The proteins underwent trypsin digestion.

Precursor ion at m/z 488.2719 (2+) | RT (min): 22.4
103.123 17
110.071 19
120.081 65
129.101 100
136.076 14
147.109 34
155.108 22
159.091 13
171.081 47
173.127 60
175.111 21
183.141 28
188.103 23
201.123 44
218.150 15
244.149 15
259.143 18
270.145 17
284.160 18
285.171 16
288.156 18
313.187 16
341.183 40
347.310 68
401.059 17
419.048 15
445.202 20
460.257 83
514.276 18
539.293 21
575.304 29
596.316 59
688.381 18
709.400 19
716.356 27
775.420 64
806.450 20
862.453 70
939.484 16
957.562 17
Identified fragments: 218.15 y2 +AK | 575.30 y5 +EDI | 775.42 y7 +SI | 862.45 y8 +S | 201.12 b2 +LS | 288.16 b3 +S | 129.10 y1-18 | 270.15 b3-18 | 173.13 a2
Sequences that fit:
#1 LSSIEDIAK - very strong
Mods: none
Elemental formula: C42H74N10O16
Theoretical neutral mass: 974.5284 Da
Precursor mass error: +0.8 ppm
Backbone bonds with an ion: 5 of 8
Measured neutral mass: 974.529 Da